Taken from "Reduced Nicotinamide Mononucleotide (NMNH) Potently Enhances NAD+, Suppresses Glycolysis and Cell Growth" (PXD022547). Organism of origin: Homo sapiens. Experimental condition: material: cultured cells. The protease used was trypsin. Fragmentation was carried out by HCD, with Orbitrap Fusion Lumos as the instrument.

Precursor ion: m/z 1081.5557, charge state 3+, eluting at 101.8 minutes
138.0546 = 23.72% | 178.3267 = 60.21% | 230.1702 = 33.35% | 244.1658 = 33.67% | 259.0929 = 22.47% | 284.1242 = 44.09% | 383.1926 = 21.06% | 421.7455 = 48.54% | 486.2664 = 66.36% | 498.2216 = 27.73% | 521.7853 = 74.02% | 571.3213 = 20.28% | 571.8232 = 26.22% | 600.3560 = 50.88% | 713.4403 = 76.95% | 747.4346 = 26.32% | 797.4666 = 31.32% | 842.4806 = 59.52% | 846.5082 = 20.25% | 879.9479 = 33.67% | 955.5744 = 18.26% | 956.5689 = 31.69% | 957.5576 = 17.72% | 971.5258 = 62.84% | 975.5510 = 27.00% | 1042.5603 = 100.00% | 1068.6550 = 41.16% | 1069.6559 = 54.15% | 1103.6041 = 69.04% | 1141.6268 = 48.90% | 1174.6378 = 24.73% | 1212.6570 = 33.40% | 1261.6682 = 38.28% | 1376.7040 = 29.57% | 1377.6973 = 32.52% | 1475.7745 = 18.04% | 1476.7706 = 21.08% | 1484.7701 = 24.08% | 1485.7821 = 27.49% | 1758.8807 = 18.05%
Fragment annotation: 747.4346 y7; 846.5082 y8; 975.5510 y9; 1103.6041 y11; 1174.6378 y12; 1261.6682 y13; 1376.7040 y14; 1475.7745 y15; 1758.8807 y18; 879.9479 y18(2+); 600.3560 b4; 713.4403 b5; 842.4806 b6; 971.5258 b7; 1042.5603 b8; 1141.6268 b9; 1212.6570 b10; 1484.7701 b14; 259.0929 int. EE; 284.1242 int. PGE; 383.1926 int. PGEV; 498.2216 int. PGEVD; 230.1702 tag ion; 1377.6973 y14 isotope; 1476.7706 y15 isotope; 1485.7821 b14 isotope
Call: (tmt)-EAGLLEEAVAGSGAPGEVDSAGAEVTSALLSR
Estimated confidence: 0.99
Molecular formula: C134[13C]4H229N36[15N]O52; Theoretical neutral mass: 3241.6517 Da; Precursor error: -2.0 ppm; Matched intensity: 64%; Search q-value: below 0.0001; Residues whose order the peaks leave open: E1-L4, G11-A14, P15-E17, G22-A23, T26-R32